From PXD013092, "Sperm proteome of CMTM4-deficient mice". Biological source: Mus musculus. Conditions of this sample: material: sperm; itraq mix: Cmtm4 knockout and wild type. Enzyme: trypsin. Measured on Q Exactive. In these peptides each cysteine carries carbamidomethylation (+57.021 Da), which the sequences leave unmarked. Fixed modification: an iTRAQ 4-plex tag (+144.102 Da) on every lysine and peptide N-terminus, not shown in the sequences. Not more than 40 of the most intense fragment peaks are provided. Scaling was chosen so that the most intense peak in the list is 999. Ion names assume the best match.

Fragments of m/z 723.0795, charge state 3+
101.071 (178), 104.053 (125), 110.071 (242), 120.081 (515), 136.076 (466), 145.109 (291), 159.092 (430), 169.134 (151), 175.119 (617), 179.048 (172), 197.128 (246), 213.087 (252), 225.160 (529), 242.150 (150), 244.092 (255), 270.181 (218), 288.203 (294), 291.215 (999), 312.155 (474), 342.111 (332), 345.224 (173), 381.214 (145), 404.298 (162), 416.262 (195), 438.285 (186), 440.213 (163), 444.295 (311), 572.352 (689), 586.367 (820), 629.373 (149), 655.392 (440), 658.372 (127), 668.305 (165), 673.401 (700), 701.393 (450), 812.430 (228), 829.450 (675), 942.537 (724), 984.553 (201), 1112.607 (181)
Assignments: 175.119 y1 +R | 288.203 y2 +L | 416.262 y3 +Q | 586.367 y5 +GL | 701.393 y6 +D | 829.450 y7 +Q | 942.537 y8 +L | 345.224 b2 +IS | 444.295 b3 +V | 572.352 b4 +Q | 673.401 b5 +T | 984.553 b8 +PVD | 1112.607 b9 +Q | 812.430 y7-NH3 | 655.392 b5-H2O | 169.134 PV-CO internal | 197.128 PV internal | 242.150 QL internal | 244.092 DQ internal | 312.155 PVD internal | 440.213 PVDQ internal | 101.071 Q immonium | 145.109 tag ion
Top candidate: ISVQTPVDQLLQDGLQLR (almost certain)
Precursor mass error: +1.7 ppm
Intensity explained: 62%
Backbone bonds with an ion: 13 of 17
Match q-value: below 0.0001
Taxon: Mus musculus
Neutral mass: 2166.217 Da